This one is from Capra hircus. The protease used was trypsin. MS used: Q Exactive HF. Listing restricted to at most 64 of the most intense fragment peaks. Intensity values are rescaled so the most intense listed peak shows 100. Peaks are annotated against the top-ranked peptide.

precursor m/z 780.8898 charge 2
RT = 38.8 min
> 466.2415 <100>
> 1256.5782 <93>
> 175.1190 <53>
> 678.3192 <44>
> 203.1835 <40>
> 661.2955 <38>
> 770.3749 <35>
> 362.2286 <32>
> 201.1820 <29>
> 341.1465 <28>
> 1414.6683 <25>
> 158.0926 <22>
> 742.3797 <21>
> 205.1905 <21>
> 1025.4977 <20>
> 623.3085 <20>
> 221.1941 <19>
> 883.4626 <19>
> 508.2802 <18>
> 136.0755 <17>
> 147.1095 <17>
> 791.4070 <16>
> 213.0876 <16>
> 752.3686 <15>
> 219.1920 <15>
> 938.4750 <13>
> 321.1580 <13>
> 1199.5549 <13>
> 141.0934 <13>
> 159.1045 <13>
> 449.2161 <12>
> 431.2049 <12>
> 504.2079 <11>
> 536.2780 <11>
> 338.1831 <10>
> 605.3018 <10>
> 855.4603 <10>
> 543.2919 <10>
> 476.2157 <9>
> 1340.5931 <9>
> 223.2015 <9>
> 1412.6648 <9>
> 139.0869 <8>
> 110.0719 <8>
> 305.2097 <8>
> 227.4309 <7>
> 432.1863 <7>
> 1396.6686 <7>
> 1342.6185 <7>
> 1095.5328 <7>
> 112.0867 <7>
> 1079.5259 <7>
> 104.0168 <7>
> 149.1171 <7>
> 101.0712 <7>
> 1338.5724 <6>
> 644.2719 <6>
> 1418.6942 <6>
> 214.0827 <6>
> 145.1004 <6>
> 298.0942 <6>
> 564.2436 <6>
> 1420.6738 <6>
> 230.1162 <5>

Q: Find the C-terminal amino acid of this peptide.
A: The residue is arginine (R).

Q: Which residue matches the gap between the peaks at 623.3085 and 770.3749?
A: Delta = 147.0664; match: phenylalanine (F) (residue mass 147.0684).

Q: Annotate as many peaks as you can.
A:
m/z 175.1190: y1 +R
m/z 338.1831: y2 +Y
m/z 466.2415: y3 +Q
m/z 678.3192: y5 +PD
m/z 791.4070: y6 +L
m/z 938.4750: y7 +F
m/z 1025.4977: y8 +S
m/z 1199.5549: y9 +C(pam)
m/z 362.2286: b1 +(itraq8)-G
m/z 536.2780: b2 +C(pam)
m/z 623.3085: b3 +S
m/z 770.3749: b4 +F
m/z 883.4626: b5 +L
m/z 1095.5328: b7 +PD
m/z 158.0926: y1-17
m/z 321.1580: y2-17
m/z 449.2161: y3-17
m/z 564.2436: y4-17
m/z 661.2955: y5-17
m/z 605.3018: b3-18
m/z 752.3686: b4-18
m/z 508.2802: a2
m/z 742.3797: a4
m/z 213.0876: internal PD
m/z 341.1465: internal PDQ
m/z 504.2079: internal PDQY
m/z 101.0712: Q immonium
m/z 112.0867: R-17 immonium
m/z 136.0755: Y immonium
m/z 305.2097: intact tag

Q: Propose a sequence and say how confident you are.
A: (itraq8)-GC(pam)SFLPDQYR - highly likely

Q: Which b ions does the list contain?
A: b1, b2, b3, b4, b5 and b7.

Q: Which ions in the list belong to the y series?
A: y1, y2, y3, y5, y6, y7, y8 and y9.